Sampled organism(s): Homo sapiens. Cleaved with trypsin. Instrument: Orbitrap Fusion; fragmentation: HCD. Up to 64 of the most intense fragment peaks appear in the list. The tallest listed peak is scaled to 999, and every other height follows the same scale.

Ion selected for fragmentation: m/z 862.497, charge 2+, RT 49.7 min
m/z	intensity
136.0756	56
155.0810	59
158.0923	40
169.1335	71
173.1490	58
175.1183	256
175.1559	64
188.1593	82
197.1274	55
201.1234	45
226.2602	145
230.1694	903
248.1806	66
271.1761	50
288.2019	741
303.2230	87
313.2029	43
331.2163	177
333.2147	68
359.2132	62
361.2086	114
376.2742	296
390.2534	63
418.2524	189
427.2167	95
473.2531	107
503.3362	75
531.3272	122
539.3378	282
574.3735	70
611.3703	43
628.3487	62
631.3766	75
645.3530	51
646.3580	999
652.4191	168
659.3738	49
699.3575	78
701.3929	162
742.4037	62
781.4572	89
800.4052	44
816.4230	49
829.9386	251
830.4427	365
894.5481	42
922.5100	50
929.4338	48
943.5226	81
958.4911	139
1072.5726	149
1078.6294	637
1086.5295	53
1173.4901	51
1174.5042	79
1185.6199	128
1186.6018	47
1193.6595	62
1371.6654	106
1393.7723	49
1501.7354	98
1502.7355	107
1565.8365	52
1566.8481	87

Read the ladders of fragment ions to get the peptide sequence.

Neutral mass 1722.979 Da (precursor m/z 862.497, 2+).

Starting from water plus a proton (19.018), the y series reads from the C-terminus:
y1 376.2742: +357.2564 = K(+229.16)
y2 539.3378: +163.0636 = Y
y3 652.4191: +113.0813 = L/I
y4 781.4572: +129.0381 = E
y5 894.5481: +113.0909 = L/I
y7 1078.6294: +184.0813 = a gap, perhaps P + S
y8 1193.6595: +115.0301 = D
y10 1393.7723: +200.1128 = a gap, perhaps L/I + S, or T + V
Beyond the last y ion, up to the whole peptide (MH+): 330.21 = T with the terminal +229.16

From the N-terminus, the b series, with one proton (1.007) as its origin:
b1 331.2163: +330.2090 = T with the terminal +229.16
b2 418.2524: +87.0361 = S
b3 531.3272: +113.0748 = L/I
b4 646.3580: +115.0308 = D
b6 830.4427: +184.0847 = a gap, perhaps P + S
b7 943.5226: +113.0799 = L/I
b8 1072.5726: +129.0500 = E
From the last b ion to the whole peptide (MH+, less water): 633.40 = a gap (residues unknown)

From these steps alone: (tmt)-TSLD{184.0847}LELYK(tmt). Leu and Ile weigh the same, so both are written L.

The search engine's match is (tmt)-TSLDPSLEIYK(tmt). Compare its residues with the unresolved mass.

- PS: calculated 184.085, observed 184.0847
The whole peptide comes to 1722.981 Da, against 1722.979 measured.

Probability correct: 0.99
Fragment ions: b4 (646.3580) | intact tag (230.1694) | y7 (1078.6294) | b6 (830.4427) | y1 (376.2742) | y2 (539.3378) | b2 (418.2524) | b1 (331.2163) | y3 (652.4191) | b8 (1072.5726) | b3 (531.3272) | int(PSLE) (427.2167) | y4 (781.4572) | a1 (303.2230) | b7 (943.5226) | a3 (503.3362) | a2 (390.2534) | y8 (1193.6595) | b4-H2O (628.3487) | immonium Y (136.0756) | y9-NH3(2+) (645.3530) | y10 (1393.7723) | int(SL) (201.1234) | y5 (894.5481)